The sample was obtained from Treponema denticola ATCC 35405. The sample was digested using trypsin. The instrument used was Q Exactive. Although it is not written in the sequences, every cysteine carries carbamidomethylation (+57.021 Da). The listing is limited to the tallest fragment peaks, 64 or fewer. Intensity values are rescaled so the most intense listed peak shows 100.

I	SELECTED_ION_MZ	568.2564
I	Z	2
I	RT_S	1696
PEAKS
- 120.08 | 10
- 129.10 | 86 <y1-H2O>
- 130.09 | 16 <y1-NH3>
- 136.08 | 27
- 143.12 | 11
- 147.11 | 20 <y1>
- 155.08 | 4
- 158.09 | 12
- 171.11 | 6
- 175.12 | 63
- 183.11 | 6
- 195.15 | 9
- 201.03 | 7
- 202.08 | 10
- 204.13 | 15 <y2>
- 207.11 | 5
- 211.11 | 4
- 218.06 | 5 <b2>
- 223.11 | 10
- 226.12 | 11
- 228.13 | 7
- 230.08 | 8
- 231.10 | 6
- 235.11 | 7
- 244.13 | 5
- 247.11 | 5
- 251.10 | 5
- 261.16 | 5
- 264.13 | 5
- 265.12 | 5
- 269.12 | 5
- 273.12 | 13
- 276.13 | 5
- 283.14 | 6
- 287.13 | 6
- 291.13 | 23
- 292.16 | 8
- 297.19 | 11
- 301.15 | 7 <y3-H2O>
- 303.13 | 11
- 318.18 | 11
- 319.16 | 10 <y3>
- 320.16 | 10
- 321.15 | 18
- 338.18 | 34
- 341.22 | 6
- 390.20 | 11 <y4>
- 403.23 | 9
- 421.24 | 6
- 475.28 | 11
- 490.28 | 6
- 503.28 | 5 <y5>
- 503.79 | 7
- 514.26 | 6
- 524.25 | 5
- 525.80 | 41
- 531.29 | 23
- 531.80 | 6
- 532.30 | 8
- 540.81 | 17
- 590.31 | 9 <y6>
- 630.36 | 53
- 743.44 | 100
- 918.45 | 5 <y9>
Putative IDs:
- GCDNVSIADGK, 0.90
Mods: only the fixed ones | Formula: C44H74N14O19S | Precursor mass error: +0.6 ppm | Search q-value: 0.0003 | Organism: Treponema denticola | Observed mass: 1134.498 Da